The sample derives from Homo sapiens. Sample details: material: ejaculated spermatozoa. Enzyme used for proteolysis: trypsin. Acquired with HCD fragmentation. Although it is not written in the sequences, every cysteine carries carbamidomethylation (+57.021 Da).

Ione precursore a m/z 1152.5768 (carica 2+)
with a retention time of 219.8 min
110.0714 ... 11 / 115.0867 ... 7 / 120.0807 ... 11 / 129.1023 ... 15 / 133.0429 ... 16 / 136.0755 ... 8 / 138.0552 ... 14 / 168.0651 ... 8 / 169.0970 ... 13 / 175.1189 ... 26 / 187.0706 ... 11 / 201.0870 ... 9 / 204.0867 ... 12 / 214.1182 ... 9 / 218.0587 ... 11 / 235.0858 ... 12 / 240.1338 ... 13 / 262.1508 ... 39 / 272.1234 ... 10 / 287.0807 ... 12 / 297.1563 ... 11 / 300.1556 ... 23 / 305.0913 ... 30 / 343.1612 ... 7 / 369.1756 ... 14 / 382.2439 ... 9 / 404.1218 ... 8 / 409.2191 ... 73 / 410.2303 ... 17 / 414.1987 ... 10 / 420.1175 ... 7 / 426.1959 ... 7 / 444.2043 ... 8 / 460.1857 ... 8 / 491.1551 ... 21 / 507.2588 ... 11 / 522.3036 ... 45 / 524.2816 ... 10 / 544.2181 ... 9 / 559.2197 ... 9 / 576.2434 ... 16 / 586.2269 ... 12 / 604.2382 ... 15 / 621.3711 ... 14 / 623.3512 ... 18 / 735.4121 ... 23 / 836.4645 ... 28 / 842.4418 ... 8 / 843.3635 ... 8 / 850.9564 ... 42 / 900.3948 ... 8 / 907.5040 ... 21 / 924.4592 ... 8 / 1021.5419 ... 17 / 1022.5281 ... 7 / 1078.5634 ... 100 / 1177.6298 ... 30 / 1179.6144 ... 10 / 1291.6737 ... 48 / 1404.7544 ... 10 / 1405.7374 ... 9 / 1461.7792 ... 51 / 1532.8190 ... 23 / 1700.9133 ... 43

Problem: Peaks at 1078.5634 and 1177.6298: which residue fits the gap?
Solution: Gap 99.0664: valine (V), residue mass 99.0684.

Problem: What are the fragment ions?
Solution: 175.1189 y1+ +R | 262.1508 y2+ +S | 409.2191 y3+ +F | 522.3036 y4+ +I | 621.3711 y5+ +V | 735.4121 y6+ +N | 836.4645 y7+ +T | 907.5040 y8+ +A | 1021.5419 y9+ +N | 1078.5634 y10+ +G | 1177.6298 y11+ +V | 1291.6737 y12+ +N | 1404.7544 y13+ +L | 1461.7792 y14+ +G | 1532.8190 y15+ +A | 1700.9133 y17+ +PA | 850.9564 y17++ | 187.0706 b2+ +DA | 300.1556 b3+ +I | 460.1857 b4+ +C | 604.2382 b6+ +GS | 843.3635 b9+ +PAA | 900.3948 b10+ +G | 842.4418 y17-NH3++ | 586.2269 b6-H2O+ | 576.2434 a6+ | 169.0970 PA internal | 214.1182 NV internal | 218.0587 CG internal | 240.1338 PAA internal | 287.0807 CGS-H2O internal | 297.1563 PAAG internal | 305.0913 CGS internal | 524.2816 PAAGLN internal | 120.0807 imm. F | 133.0429 imm. C(cam)

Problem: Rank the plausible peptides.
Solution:
1. DAICGSPAAGLNVGNATNVIFSR (0.99)

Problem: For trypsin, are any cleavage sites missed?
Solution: There are none.

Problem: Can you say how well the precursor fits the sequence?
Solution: Calc. m/z 1152.5737, error +2.7 ppm.